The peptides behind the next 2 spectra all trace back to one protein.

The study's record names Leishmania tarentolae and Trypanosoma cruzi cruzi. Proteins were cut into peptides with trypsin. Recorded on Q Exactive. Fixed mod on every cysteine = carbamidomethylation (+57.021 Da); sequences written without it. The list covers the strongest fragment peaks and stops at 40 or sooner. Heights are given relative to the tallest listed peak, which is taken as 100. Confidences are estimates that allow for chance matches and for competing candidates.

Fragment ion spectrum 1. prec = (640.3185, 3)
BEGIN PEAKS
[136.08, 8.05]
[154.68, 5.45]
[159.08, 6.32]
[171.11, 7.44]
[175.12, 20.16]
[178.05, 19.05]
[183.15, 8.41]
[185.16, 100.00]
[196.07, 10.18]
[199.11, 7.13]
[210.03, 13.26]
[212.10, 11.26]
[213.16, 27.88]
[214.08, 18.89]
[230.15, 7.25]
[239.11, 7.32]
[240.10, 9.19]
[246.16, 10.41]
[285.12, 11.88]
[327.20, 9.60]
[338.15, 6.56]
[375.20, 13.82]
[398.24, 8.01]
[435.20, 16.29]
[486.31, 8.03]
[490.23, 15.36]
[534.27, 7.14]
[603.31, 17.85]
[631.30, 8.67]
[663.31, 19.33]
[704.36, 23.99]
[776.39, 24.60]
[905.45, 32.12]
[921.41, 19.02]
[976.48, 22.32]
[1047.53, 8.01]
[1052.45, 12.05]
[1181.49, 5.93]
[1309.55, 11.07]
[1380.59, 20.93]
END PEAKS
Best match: VLPTKAQEMGCTLDEAR (high, 99%)
Peak labels:
BEGIN PEAKS
[136.08, 8.05] "unassigned"
[154.68, 5.45] "unassigned"
[159.08, 6.32] "unassigned"
[171.11, 7.44] "internal PT-28"
[175.12, 20.16] "y1"
[178.05, 19.05] "unassigned"
[183.15, 8.41] "unassigned"
[185.16, 100.00] "a2"
[196.07, 10.18] "unassigned"
[199.11, 7.13] "internal PT"
[210.03, 13.26] "unassigned"
[212.10, 11.26] "unassigned"
[213.16, 27.88] "b2"
[214.08, 18.89] "unassigned"
[230.15, 7.25] "internal TK"
[239.11, 7.32] "unassigned"
[240.10, 9.19] "unassigned"
[246.16, 10.41] "y2"
[285.12, 11.88] "unassigned"
[327.20, 9.60] "internal PTK"
[338.15, 6.56] "unassigned"
[375.20, 13.82] "y3"
[398.24, 8.01] "internal PTKA"
[435.20, 16.29] "unassigned"
[486.31, 8.03] "unassigned"
[490.23, 15.36] "y4"
[534.27, 7.14] "unassigned"
[603.31, 17.85] "y5"
[631.30, 8.67] "unassigned"
[663.31, 19.33] "unassigned"
[704.36, 23.99] "y6"
[776.39, 24.60] "unassigned"
[905.45, 32.12] "unassigned"
[921.41, 19.02] "y8"
[976.48, 22.32] "unassigned"
[1047.53, 8.01] "unassigned"
[1052.45, 12.05] "y9"
[1181.49, 5.93] "y10"
[1309.55, 11.07] "y11"
[1380.59, 20.93] "y12"
END PEAKS

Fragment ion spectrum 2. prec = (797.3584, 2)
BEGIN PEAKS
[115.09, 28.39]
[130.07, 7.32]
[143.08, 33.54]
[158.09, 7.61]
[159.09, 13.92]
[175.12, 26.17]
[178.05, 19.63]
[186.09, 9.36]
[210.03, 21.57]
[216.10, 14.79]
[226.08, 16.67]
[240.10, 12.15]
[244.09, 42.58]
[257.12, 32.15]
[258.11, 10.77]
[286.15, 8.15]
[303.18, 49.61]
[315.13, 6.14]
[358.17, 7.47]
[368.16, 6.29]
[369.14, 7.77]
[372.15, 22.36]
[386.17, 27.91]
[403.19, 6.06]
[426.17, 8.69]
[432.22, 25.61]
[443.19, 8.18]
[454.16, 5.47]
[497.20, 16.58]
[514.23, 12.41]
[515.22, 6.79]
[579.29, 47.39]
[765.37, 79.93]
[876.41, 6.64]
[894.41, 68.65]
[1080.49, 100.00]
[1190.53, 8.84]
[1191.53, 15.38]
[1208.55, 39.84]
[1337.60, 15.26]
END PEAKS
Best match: AANEQWEWFEQR (high, 99%)
Peak labels:
BEGIN PEAKS
[115.09, 28.39] "a2"
[130.07, 7.32] "unassigned"
[143.08, 33.54] "b2"
[158.09, 7.61] "y1-17"
[159.09, 13.92] "Imm-W"
[175.12, 26.17] "y1"
[178.05, 19.63] "unassigned"
[186.09, 9.36] "internal AN"
[210.03, 21.57] "unassigned"
[216.10, 14.79] "internal NE-28"
[226.08, 16.67] "internal NE-18"
[240.10, 12.15] "b3-17"
[244.09, 42.58] "internal NE"
[257.12, 32.15] "b3"
[258.11, 10.77] "internal EQ"
[286.15, 8.15] "y2-17"
[303.18, 49.61] "y2"
[315.13, 6.14] "internal ANE"
[358.17, 7.47] "a4"
[368.16, 6.29] "b4-18"
[369.14, 7.77] "b4-17"
[372.15, 22.36] "internal NEQ"
[386.17, 27.91] "b4"
[403.19, 6.06] "unassigned"
[426.17, 8.69] "unassigned"
[432.22, 25.61] "y3"
[443.19, 8.18] "internal ANEQ"
[454.16, 5.47] "unassigned"
[497.20, 16.58] "b5-17"
[514.23, 12.41] "b5"
[515.22, 6.79] "unassigned"
[579.29, 47.39] "y4"
[765.37, 79.93] "y5"
[876.41, 6.64] "y6-18"
[894.41, 68.65] "y6"
[1080.49, 100.00] "y7"
[1190.53, 8.84] "unassigned"
[1191.53, 15.38] "y8-17"
[1208.55, 39.84] "y8"
[1337.60, 15.26] "y9"
END PEAKS

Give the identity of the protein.
C2H2-type domain-containing protein (LtaPh_2903700, A0A640KKP7, Leishmania tarentolae).

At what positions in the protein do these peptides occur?
AANEQWEWFEQR (105-116), VLPTKAQEMGCTLDEAR (117-133).

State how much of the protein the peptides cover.
Coverage = 29/174 residues = 17%.